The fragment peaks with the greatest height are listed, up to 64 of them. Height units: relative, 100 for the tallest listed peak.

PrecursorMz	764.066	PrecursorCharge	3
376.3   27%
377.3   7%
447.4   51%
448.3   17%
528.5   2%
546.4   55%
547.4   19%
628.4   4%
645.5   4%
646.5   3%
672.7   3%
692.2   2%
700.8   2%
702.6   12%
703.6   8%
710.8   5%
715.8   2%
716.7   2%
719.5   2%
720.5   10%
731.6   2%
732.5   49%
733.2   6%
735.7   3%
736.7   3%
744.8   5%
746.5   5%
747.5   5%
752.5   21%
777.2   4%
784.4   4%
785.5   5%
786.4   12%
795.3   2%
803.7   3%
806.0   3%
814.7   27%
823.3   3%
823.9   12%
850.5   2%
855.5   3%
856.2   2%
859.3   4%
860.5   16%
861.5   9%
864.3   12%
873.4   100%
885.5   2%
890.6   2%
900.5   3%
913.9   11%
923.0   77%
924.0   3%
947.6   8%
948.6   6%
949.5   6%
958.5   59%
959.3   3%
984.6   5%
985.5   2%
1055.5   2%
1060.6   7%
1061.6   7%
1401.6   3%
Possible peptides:
1. (+229.16)-EEDGSLSLD(-18.01)GADSTGVVAK(+229.16)	0.45
2. (+229.16)-EEDGSLSLDGAD(-18.01)STGVVAK(+229.16)	0.40
Protein match: Transcription intermediary factor 1-beta (TRIM28, Q13263) | Position in protein: 677-695 | Taxon: Homo sapiens | Precursor neutral mass: 2289.176 Da
Ions assigned (best match): y1 376.3 | y1 iso1 377.3 | y2 447.4 | y2 iso1 448.3 | y3-H2O 528.5 | y3 546.4 | y3 iso1 547.4 | y4 645.5 | y5 702.6 | b5 747.5 | y6-H2O 785.5 | y6 803.7 | b6 860.5 | b6 iso1 861.5 | y7 890.6 | b7 947.6 | b8 1060.6

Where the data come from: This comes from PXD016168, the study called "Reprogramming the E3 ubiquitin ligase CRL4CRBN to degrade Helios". This sample is of Homo sapiens origin. Experimental condition: run type: fraction series; strain: Jurkat; material: cells; health: T-cell acute lymphoblastic leukemia cell line; time: 4 hours; tmt channels: vehicle (DMSO) x3, ALV1 1 µM, ALV2 1 µM; fraction: 16. Proteins were proteolysed with trypsin. Instrument: Orbitrap Fusion Lumos; fragmentation: CID. MS2 resolution: low (0.5 m/z tolerance).